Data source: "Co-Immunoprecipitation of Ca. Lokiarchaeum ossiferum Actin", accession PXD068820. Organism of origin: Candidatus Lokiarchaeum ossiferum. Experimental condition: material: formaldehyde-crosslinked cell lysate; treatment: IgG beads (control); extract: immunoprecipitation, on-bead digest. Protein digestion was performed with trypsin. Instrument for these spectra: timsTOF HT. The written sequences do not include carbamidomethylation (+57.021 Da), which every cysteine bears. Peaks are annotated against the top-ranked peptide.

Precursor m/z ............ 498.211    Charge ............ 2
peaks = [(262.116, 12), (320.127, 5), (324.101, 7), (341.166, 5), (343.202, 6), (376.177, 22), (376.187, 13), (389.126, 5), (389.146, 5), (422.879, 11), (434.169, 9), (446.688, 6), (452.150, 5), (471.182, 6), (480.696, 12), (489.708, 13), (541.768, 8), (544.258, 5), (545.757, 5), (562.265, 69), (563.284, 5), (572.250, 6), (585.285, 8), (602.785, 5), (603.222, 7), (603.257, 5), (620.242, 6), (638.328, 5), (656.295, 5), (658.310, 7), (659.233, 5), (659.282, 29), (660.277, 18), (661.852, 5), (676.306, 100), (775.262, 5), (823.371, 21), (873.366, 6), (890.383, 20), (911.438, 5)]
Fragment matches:
- 376.187: y4
- 562.265: y5 +W
- 676.306: y6 +N
- 823.371: y7 +F
- 320.127: b3 +DGF
- 434.169: b4 +N
- 620.242: b5 +W
- 544.258: y5-H2O
- 658.310: y6-H2O
- 659.282: y6-NH3
- 603.222: b5-NH3
- 775.262: b7-NH3
- 489.708: precursor-NH3(2+)
Assignment: DGFNWGDGK
Conf.: 0.95
Elemental formula: C44H58N12O15; Explained intensity: 57%; From protein: Tungsten-containing aldehyde ferredoxin oxidoreductase (NEF87_000184, A0ABY6HK49); Precursor neutral mass: 994.407 Da; Residues the ladder does not order: D1-G2, G6-K9